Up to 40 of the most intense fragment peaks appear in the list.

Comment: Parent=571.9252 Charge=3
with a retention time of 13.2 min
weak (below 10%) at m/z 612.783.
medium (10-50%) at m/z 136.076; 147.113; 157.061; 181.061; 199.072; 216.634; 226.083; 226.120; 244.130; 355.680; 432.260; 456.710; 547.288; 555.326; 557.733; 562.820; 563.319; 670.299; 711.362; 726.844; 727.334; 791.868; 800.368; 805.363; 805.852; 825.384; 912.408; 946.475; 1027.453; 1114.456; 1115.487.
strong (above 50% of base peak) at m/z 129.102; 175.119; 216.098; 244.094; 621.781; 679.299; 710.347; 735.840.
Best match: NEIDKSDSDYDREK
Posterior probability: 99%
Chemical formula: C69H108N20O31; Calculated monoisotopic mass: 1712.7489 Da; Precursor mass error: +2.8 ppm; Intensity explained: 76%; Bond coverage: 12 of 13; Measured neutral mass: 1712.754 Da; Order not shown by the fragments: R12-E13
Peak annotations: {"a2+": 216.098, "y12++": 735.840, "b2+": 244.094, "y1-H2O+": 129.102, "y11++": 679.299, "y10++": 621.781, "y5+": 710.347, "y7+": 912.408, "y9+": 1114.456, "y9++": 557.733, "y5++": 355.680, "b2-H2O+": 226.083, "y3+": 432.260, "y8+": 1027.453, "y7++": 456.710, "y4+": 547.288, "y3++": 216.634, "immonium Y": 136.076, "y6+": 825.384, "int(DK)": 244.130, "y13++": 800.368, "b6-NH3+": 670.299, "y12-H2O++": 726.844, "y1+": 147.113, "y12-NH3++": 727.334, "y10-H2O++": 612.783}

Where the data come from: Source species: Frankia alni ACN14a. Sample conditions: strain: ACN14a. The enzyme used for digestion was trypsin. Instrument: Q Exactive.